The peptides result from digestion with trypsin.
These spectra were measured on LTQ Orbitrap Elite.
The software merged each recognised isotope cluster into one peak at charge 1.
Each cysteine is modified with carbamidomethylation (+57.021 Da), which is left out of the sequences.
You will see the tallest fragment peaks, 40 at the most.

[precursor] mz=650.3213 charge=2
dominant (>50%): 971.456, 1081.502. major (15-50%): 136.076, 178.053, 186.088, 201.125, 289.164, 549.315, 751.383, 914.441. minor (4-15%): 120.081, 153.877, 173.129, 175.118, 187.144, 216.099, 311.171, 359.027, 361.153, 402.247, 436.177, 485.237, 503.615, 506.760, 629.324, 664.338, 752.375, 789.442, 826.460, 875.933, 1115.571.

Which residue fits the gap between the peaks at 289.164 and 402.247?
Gap: 113.083 | Match: leucine or isoleucine (L/I) | Residue mass: 113.084

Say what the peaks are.
120.081 [imm F]; 136.076 [imm Y]; 173.129 [a2+]; 175.118 [y1+]; 186.088 [internal-QG]; 201.125 [b2+]; 216.099 [internal-SQ]; 289.164 [y2+]; 311.171 [b3-H2O+]; 402.247 [y3+]; 549.315 [y4+]; 664.338 [y5+]; 751.383 [y6+]; 914.441 [y7+]; 971.456 [y8+]; 1081.502 [y9-H2O+]

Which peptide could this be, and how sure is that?
1) LSQGYSDFINR - 99%

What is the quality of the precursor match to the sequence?
From the calculated m/z, 650.3200, an error of +1.9 ppm follows.

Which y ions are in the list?
y1, y2, y3, y4, y5, y6, y7 and y8.

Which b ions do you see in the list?
b2.

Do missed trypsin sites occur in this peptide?
No.